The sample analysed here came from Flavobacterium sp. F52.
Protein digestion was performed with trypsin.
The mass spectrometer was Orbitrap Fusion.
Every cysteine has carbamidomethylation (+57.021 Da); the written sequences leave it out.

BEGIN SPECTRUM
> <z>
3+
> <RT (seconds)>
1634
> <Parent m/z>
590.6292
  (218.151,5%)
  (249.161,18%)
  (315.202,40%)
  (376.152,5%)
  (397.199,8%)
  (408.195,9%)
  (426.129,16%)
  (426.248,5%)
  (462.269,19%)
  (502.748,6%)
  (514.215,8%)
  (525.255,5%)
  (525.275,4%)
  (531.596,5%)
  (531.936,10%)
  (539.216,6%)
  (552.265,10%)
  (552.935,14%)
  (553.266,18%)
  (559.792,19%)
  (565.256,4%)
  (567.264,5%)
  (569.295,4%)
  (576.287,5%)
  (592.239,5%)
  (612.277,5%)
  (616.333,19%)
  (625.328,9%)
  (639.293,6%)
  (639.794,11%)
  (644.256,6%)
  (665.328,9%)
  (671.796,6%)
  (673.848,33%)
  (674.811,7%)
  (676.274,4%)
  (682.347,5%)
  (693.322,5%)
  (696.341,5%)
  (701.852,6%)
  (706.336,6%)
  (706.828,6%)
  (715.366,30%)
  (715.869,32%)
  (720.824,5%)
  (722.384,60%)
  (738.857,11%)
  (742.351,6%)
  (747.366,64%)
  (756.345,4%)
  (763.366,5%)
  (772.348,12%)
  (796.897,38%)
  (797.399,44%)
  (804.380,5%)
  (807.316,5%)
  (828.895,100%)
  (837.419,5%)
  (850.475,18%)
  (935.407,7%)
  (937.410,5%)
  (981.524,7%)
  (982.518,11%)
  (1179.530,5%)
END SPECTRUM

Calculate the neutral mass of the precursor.
1768.866 Da, calculated as (m/z − 1.00728) × 3.

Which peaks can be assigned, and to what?
- y2, 218.151
- y3, 315.202
- y4, 462.269
- y5, 625.328
- y6, 722.384
- y7, 850.475
- y8, 981.524
- y9 2+, 559.792
- y10 2+, 616.333
- y11 2+, 673.848
- y12 2+, 747.366
- y13 2+, 828.895
- y13 3+, 552.935
- b4, 539.216
- y11-NH3 2+, 665.328
- y12-CH4SO 2+, 715.366
- y12-NH3 2+, 738.857
- y13-CH4SO 2+, 796.897
- a2, 249.161
- precursor-CH4SO 3+, 569.295
- int(M(+15.99)DI), 376.152
- int(HMK), 397.199
- int(YM(+15.99)D), 426.129
- y13 3+ iso1, 553.266
- y12-CH4SO 2+ iso1, 715.869
- y13-CH4SO 2+ iso1, 797.399

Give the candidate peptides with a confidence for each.
IYM(+15.99)DIHMKPYFPAK
How sure: high